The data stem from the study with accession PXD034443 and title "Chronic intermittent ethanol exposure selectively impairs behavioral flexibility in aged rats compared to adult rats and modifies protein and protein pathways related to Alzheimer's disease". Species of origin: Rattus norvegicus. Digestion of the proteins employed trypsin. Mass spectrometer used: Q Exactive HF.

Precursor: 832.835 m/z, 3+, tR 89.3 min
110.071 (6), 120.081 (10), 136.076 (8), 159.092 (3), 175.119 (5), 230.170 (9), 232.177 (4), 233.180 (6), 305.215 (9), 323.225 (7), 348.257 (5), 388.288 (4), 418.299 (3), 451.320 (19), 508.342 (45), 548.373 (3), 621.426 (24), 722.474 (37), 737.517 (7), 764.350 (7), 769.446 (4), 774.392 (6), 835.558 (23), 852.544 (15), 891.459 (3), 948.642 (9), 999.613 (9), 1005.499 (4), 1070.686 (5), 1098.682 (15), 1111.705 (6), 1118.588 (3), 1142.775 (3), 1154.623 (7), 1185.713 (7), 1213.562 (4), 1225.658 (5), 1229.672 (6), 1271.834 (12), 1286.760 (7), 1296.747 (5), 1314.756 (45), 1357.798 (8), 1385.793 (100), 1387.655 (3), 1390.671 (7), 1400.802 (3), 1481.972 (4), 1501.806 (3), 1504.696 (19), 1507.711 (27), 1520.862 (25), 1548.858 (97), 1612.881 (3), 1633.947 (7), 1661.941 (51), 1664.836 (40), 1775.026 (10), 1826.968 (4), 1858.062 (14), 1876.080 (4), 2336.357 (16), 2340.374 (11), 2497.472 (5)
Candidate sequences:
  (+304.21)-K(+304.21)DFVSEAYLLTLGK(+304.21), weak
  (+304.21)-K(+304.21)DFVSEAYLITLGK(+304.21), weak
Observed mass: 2495.483 Da
Peak assignments, assuming the first: {"120.081": "imm(F)", "136.076": "imm(Y)", "305.215": "whole tag", "451.320": "y1", "508.342": "y2", "621.426": "y3", "722.474": "y4", "737.517": "b1", "835.558": "y5", "852.544": "b2", "948.642": "y6", "999.613": "b3", "1070.686": "a4", "1098.682": "b4", "1111.705": "y7", "1185.713": "b5", "1286.760": "a6", "1296.747": "b6-H2O", "1314.756": "b6", "1357.798": "a7", "1385.793": "b7", "1520.862": "a8", "1548.858": "b8", "1633.947": "a9", "1661.941": "b9", "1775.026": "b10", "1858.062": "b11-H2O", "1876.080": "b11"}